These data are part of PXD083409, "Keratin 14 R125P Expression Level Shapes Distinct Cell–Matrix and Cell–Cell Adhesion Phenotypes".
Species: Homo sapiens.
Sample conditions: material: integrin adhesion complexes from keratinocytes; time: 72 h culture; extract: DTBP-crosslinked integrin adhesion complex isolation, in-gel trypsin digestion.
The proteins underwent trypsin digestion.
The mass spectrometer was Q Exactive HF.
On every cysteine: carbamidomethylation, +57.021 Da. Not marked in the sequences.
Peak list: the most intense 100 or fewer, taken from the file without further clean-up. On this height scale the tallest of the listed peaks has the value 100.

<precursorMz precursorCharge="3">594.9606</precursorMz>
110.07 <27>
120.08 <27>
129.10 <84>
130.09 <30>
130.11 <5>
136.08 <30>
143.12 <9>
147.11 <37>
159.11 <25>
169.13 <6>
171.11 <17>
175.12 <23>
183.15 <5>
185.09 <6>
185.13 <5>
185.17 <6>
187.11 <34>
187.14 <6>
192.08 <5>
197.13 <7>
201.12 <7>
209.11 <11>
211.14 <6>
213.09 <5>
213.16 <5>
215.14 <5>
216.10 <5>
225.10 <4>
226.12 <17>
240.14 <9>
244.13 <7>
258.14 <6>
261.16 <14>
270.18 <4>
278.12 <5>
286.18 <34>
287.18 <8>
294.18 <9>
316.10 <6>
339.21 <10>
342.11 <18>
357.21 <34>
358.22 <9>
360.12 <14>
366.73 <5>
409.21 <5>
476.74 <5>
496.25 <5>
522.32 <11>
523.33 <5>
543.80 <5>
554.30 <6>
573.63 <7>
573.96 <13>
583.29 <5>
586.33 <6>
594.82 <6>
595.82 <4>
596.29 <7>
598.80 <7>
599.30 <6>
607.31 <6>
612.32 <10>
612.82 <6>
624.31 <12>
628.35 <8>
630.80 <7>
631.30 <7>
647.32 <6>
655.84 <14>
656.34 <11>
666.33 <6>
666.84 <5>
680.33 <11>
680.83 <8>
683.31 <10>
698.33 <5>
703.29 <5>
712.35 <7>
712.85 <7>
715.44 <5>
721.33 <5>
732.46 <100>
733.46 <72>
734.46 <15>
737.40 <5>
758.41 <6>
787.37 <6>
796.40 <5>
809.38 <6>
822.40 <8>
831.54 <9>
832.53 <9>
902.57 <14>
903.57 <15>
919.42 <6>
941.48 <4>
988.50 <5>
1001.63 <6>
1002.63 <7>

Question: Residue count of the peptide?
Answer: Residues: 14.

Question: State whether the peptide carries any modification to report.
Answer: Yes. To report: cyclisation to pyroglutamate on the N-terminus and oxidation on M3.

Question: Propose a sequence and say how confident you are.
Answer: (-17.03)-QTM(+15.99)LSHYRPFYVNK (almost certain)

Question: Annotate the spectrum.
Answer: immonium H (110.07), immonium F (120.08), y1-H2O (129.10), y1-NH3 (130.09), y1-H2O isotope (130.11), immonium Y (136.08), y1 (147.11), a2 (185.09), b2 (213.09), y2-NH3 (244.13), y2 (261.16), b3-H2O (342.11), b3 (360.12), b4-CH4SO (409.21), b5-CH4SO (496.25), y8++ (543.80), p-CH4SO+++ (573.63), p-CH4SO+++ isotope (573.96), y9++ (612.32), y9++ isotope (612.82), b10++ (630.80), b10++ isotope (631.30), y10-NH3++ (647.32), y10++ (655.84), y10++ isotope (656.34)

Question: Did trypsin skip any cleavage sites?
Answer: Missed cleavages: none.

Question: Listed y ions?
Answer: y1, y2, y8, y9 and y10.